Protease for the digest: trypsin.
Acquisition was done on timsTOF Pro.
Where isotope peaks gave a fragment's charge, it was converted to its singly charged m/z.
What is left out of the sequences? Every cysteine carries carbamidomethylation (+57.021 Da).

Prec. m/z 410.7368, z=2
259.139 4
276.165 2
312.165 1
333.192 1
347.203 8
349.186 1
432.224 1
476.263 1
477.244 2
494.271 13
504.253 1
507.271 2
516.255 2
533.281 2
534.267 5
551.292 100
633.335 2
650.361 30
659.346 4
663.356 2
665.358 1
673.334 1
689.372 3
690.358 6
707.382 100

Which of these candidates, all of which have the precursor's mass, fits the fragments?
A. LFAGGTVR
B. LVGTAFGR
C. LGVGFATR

Answer: C, LGVGFATR. b and y ions matched: 1 for A, 2 for B and 6 for C.

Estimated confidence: near certain
Assignments:
- 259.139: y2-NH3
- 276.165: y2
- 347.203: y3
- 476.263: y4-H2O
- 477.244: y4-NH3
- 494.271: y4
- 533.281: y5-H2O
- 534.267: y5-NH3
- 551.292: y5
- 633.335: y6-NH3
- 650.361: y6
- 689.372: y7-H2O
- 690.358: y7-NH3
- 707.382: y7